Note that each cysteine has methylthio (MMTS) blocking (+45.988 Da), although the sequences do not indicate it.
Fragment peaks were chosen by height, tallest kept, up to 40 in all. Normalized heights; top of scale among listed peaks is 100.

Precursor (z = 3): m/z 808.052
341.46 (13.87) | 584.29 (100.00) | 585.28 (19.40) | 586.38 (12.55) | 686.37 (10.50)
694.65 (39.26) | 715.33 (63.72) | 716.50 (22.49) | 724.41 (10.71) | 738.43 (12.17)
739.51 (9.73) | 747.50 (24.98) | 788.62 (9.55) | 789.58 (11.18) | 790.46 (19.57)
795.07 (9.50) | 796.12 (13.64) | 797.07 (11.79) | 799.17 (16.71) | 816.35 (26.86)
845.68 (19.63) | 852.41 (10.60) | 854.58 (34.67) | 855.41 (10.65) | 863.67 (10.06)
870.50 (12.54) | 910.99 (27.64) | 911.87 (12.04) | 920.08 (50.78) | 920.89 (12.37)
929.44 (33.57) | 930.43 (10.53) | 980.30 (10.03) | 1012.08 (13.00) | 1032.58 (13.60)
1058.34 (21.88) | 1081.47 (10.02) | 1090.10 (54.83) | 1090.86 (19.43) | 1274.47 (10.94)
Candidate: FAKDDFQQGVDIEITMPQDPK, probability 90%
PTMs: none | Formula: C107H164N26O36S | Matched intensity: 65% | Cleavages seen: 9 of 20 | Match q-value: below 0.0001
Explained peaks:
584.29	y5
585.28	y5 13C
715.33	y6
716.50	y6 13C
724.41	b6
738.43	b13-H2O++
747.50	b13++
795.07	b14-H2O++
816.35	y7
852.41	b7
854.58	b15++
910.99	b16-H2O++
920.08	b16++
929.44	y8
930.43	y8 13C
1032.58	b18++
1058.34	y9
1081.47	b19-NH3++ or b19-H2O++
1090.10	b19++

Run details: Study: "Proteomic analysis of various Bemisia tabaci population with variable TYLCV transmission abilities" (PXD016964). Sample species: Bemisia tabaci. Sample conditions: material: whole adult insects; medium: cotton seedlings. The peptides come from proteins digested with trypsin. MS instrument: LTQ Orbitrap Velos. Fragment tolerance: 0.5 m/z.